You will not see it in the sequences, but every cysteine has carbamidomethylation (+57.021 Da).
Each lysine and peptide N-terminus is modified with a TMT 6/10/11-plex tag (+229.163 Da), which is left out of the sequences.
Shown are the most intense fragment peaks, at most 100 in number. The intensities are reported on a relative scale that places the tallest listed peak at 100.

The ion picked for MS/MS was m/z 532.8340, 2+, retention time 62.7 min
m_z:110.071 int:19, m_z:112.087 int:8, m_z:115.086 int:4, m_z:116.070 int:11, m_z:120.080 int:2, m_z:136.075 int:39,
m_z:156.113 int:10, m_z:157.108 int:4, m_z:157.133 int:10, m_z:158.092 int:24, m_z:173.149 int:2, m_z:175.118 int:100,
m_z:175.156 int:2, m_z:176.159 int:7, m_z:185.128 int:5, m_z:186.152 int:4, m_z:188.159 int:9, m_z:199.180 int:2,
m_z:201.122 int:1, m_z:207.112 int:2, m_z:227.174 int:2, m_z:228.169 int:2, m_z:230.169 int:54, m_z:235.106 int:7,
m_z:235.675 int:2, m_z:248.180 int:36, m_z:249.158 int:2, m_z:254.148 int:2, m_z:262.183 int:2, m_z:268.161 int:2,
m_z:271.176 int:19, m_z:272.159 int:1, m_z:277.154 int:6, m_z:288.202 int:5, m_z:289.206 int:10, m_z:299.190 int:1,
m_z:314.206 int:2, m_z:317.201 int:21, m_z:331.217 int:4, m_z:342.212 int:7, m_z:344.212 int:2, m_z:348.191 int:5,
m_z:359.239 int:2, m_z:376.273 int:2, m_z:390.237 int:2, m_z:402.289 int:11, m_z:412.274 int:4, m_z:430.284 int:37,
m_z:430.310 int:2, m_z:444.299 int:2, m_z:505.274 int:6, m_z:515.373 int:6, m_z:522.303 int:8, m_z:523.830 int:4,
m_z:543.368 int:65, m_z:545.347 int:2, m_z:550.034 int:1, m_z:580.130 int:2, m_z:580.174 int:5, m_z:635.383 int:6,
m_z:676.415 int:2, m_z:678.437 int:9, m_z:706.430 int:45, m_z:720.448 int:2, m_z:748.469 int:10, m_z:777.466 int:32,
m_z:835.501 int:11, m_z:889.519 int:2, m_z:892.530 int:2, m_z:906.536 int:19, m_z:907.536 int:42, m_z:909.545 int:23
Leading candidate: TVLYALR (confidence 0.55) / TVLAYLR (confidence 0.20)
The order of two neighbouring residues is in doubt.
Observed mass: 1063.653 Da
Marked peaks (first sequence):
m/z 112.087: immonium R-NH3
m/z 136.075: immonium Y
m/z 157.108: y1-H2O
m/z 157.133: int. AL-CO
m/z 158.092: y1-NH3
m/z 175.118: y1
m/z 185.128: int. AL
m/z 207.112: int. YA-CO
m/z 230.169: whole tag
m/z 235.106: int. YA
m/z 249.158: int. LY-CO
m/z 271.176: y2-NH3
m/z 277.154: int. LY
m/z 288.202: y2
m/z 331.217: b1
m/z 342.212: y3-NH3
m/z 348.191: int. LYA
m/z 359.239: y3
m/z 402.289: a2
m/z 412.274: b2-H2O
m/z 430.284: b2
m/z 505.274: y4-NH3
m/z 515.373: a3
m/z 522.303: y4
m/z 523.830: precursor-H2O(2+)
m/z 543.368: b3
m/z 635.383: y5
m/z 678.437: a4
m/z 706.430: b4
m/z 777.466: b5

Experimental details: The sample under study is from Mus musculus. Proteins were cut into peptides with trypsin. MS/MS on Q Exactive Plus, fragmentation by HCD.